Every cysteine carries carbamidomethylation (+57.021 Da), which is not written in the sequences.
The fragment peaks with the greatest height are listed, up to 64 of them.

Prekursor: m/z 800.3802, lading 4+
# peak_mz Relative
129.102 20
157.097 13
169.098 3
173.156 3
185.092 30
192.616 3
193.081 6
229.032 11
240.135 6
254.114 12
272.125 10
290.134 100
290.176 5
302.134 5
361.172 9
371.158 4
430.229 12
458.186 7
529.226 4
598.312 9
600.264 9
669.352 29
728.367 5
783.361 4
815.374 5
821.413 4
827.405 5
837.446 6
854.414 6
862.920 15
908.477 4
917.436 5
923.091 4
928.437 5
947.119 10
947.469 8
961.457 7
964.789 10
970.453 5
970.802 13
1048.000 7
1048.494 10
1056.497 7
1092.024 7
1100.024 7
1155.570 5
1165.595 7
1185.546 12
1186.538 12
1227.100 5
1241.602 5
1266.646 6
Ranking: {"KTEAPAAPAAQETKSDGAPASDSKPGSSEAAPSS": "90%"}
Mods: none
Formula: C131H212N38O55
Calculated mass: 3197.4960 Da
Error: -1.4 ppm
Backbone bonds with an ion: 15 of 33
Protein match: Brain acid soluble protein 1 (BASP1, P80723)
Location: 150-183
Organism: Homo sapiens
Order not fixed by the main ion series: K1-A4, P5-A6, P8-A9, Q11-E12, K14-G17, P19-D22, S23-K24, P25-E29
Ion assignments:
- y3, 290.134
- int. PS, 185.092
- b7, 669.352
- b18^2+, 862.920
- int. PS-28, 157.097
- b4, 430.229
- y3-18, 272.125
- b22^2+ M+1, 1048.494
- b6, 598.312
- y4, 361.172
- b22^2+, 1048.000
- int. PASDS, 458.186
- b12, 1165.595
- int. APA, 240.135
- b13, 1266.646
- y2, 193.081
- b9, 837.446
- b18-17^2+, 854.414
- b17^2+, 827.405
- b24^2+, 1155.570
- b31^3+, 970.453
- int. TEA, 302.134
- int. PGSSEA, 529.226
- b10, 908.477
- b29^3+, 923.091
- int. PASD, 371.158
- int. AP, 169.098

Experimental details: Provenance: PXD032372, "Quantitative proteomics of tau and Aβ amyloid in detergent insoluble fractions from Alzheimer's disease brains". Organism: Homo sapiens. Protease for the digest: Lys-N. The instrument was Orbitrap Eclipse, and the fragmentation method was HCD.